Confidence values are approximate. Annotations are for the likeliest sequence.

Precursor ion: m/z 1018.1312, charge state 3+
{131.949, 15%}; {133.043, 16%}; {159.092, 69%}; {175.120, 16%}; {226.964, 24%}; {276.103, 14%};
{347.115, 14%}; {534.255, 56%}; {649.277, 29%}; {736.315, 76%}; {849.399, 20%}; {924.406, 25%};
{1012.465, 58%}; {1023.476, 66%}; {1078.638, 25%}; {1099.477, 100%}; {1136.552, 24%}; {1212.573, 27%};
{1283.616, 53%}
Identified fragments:
133.043	immonium C(cam)
159.092	immonium W
347.115	int. C[+57.0215]W
534.255	y5
649.277	y6
736.315	y7
849.399	y8
924.406	b8
1012.465	y9
1023.476	b9
1099.477	y10
1136.552	b10
1212.573	y11
1283.616	y12
Interpretation: LVHSNDEEVLTDAC[+57.0215]WALSYLSDGTNDK
Confidence in the match: high
Formula: C130H198N34O49S | Monoisotopic mass: 3051.3768 Da | Precursor error: -1.6 ppm | Share of listed intensity explained: 87% | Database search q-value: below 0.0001 | Protein: Importin subunit alpha (LOC101257502, A0A3Q7EFC3) | Protein positions: 253-279

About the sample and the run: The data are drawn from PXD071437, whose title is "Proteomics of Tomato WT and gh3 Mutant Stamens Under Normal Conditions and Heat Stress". Organism of origin: Solanum lycopersicum. The sample: strain: Micro-Tom; material: stamens from 10 mm floral buds. Digestion: trypsin. Data were collected on Q Exactive.